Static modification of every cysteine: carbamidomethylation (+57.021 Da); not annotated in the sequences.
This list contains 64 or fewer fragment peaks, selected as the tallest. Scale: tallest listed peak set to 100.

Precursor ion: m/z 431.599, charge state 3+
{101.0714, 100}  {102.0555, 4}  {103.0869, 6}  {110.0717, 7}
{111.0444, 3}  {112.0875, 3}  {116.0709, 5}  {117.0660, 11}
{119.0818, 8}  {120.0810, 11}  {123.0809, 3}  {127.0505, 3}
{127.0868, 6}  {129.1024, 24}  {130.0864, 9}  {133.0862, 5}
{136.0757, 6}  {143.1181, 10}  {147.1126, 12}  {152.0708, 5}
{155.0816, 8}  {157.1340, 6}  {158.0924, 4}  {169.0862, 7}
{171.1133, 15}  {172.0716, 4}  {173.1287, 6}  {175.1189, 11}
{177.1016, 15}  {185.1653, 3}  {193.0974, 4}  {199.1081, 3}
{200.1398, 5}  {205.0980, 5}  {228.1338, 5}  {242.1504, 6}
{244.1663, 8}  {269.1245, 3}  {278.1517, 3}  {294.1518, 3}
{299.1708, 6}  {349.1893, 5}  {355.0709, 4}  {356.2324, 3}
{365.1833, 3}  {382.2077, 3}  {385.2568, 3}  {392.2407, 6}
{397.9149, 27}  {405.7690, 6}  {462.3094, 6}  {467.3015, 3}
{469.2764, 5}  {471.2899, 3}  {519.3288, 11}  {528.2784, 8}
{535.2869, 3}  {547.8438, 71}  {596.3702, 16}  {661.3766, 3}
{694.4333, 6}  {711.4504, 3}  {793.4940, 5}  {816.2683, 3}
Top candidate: TPGNIVAVRPLR, probability 99%
Modifications: none; Elemental formula: C57H101N19O15; Explained intensity: 35%; Bonds covered: 8 of 11; Organism: Anaerostipes caccae
Fragment assignments: 175.1189 is y1, 385.2568 is y3, 711.4504 is y6, 356.2324 is y6^2, 405.7690 is y7^2, 462.3094 is y8^2, 519.3288 is y9^2, 547.8438 is y10^2, 596.3702 is y11^2, 397.9149 is y11^3, 199.1081 is b2, 158.0924 is y1-NH3, 694.4333 is y6-NH3, 793.4940 is y7-NH3, 171.1133 is a2, 228.1338 is a3, 269.1245 is int. PGN, 382.2077 is int. PGNI, 112.0875 is R-NH3 immonium

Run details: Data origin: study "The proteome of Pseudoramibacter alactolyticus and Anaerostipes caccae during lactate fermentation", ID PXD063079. Species in the dataset: Anaerostipes caccae and Pseudoramibacter alactolyticus. Sample conditions: material: cells; time: mid-exponential phase. The proteins underwent trypsin digestion. Precursors were fragmented using HCD; instrument: Q Exactive.